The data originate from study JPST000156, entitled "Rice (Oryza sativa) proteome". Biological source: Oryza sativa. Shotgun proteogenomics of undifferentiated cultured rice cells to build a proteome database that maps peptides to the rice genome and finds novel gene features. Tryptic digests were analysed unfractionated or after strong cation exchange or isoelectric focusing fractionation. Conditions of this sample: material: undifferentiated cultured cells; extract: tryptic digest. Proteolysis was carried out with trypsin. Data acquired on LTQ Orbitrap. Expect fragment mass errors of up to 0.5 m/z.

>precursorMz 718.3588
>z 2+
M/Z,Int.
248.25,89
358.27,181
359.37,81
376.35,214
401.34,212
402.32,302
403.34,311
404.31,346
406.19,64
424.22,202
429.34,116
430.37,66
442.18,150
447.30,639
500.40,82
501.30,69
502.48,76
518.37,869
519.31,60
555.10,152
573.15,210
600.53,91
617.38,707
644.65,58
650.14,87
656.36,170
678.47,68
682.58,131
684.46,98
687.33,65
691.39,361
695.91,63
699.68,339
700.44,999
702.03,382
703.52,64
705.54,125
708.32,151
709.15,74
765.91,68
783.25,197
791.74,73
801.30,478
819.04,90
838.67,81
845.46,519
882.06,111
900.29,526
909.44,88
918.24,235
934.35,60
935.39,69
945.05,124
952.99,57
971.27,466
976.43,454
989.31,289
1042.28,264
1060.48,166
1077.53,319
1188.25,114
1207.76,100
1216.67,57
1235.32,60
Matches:
- EAGTTMEVVAAQTK - high
Chemical formula: C59H102N16O23S; Monoisotopic mass: 1434.7024 Da; Explained intensity: 42%; Cleavages seen: 8 of 13; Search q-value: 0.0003; From protein: Os01g0841600 protein (Os01g0841600, Q8LR75); Location: 137-150; Precursor neutral mass: 1434.703 Da
Annotation:
- 248.25: y2
- 358.27: y3-H2O
- 376.35: y3
- 429.34: y4-H2O
- 442.18: b5-H2O
- 447.30: y4
- 500.40: y5-H2O
- 518.37: y5
- 519.31: y5 isotope
- 573.15: b6-H2O
- 617.38: y6
- 801.30: b8-H2O
- 845.46: y8
- 918.24: b9
- 976.43: y9
- 989.31: b10
- 1060.48: b11
- 1077.53: y10